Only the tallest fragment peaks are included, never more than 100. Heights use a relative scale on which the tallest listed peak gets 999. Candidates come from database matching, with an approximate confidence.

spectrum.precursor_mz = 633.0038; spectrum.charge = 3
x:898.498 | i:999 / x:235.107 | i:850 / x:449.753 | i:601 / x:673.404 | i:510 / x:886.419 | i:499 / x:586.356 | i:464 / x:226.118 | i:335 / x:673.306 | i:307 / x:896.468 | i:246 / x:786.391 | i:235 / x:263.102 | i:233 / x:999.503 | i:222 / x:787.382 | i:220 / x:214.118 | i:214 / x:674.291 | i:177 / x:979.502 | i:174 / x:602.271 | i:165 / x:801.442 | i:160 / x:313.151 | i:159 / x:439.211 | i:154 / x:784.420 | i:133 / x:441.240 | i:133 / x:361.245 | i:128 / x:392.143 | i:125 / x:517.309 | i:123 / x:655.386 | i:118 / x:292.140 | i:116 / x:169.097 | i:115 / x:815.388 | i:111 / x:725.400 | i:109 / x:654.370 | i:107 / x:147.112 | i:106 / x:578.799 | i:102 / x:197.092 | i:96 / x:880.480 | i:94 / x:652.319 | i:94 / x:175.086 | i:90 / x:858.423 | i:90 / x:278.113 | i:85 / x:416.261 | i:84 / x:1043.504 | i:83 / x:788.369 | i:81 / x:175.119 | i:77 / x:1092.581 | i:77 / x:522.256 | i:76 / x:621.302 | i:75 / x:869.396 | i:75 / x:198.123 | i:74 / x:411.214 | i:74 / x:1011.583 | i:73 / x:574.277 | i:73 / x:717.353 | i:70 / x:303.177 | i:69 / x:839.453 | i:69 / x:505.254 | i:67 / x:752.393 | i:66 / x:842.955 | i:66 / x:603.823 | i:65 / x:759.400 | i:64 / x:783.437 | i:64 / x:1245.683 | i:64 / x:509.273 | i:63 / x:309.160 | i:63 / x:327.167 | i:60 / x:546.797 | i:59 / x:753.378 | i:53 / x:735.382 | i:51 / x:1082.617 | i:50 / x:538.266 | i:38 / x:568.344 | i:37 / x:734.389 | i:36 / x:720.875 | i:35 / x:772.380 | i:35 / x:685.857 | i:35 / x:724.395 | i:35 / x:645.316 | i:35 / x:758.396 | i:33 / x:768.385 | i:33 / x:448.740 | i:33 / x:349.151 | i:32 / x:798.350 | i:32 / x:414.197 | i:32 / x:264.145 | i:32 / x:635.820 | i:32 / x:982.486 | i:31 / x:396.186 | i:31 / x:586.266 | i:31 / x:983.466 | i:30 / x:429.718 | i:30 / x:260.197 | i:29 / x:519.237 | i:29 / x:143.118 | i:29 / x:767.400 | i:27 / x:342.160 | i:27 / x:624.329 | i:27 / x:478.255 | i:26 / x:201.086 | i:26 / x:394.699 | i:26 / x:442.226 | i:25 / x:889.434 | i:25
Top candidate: VNPGHFYALPQSPQTLK
Confidence: confident, 99%
Elemental formula: C88H133N23O24 | Mass error: +0.1 ppm | Backbone bonds with an ion: 11 of 16 | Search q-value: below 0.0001 | Taxon: Bdellovibrio bacteriovorus | Measured neutral mass: 1895.990 Da
Annotated peaks:
y1: 147.112
b2-NH3: 197.092
b2: 214.118
y2: 260.197
internal-PGH: 292.140
internal-PQS: 313.151
internal-PQT: 327.167
y3: 361.245
internal-SPQT: 414.197
internal-PGHF: 439.211
y8-NH3++: 441.240
y8++: 449.753
b5: 505.254
internal-HFYA: 519.237
y5-H2O: 568.344
y5: 586.356
internal-PGHFY: 602.271
b6: 652.319
internal-PGHFYA: 673.306
y7-H2O: 783.437
y7-NH3: 784.420
a7: 787.382
b7-NH3: 798.350
y7: 801.442
b7: 815.388
a8: 858.423
b8-NH3: 869.396
y8-H2O: 880.480
b8: 886.419
y8: 898.498
b9-NH3: 982.486
b9: 999.503
y9: 1011.583
y10: 1082.617
y11: 1245.683

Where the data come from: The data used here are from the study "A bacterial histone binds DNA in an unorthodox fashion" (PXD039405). Sample conditions: organism: Bdellovibrio bacteriovorus; material: cells; extract: whole cell extract; method: Q Exactive, HCD, 120 min gradient. Cleavage enzyme: trypsin. Fragment ions were generated by HCD.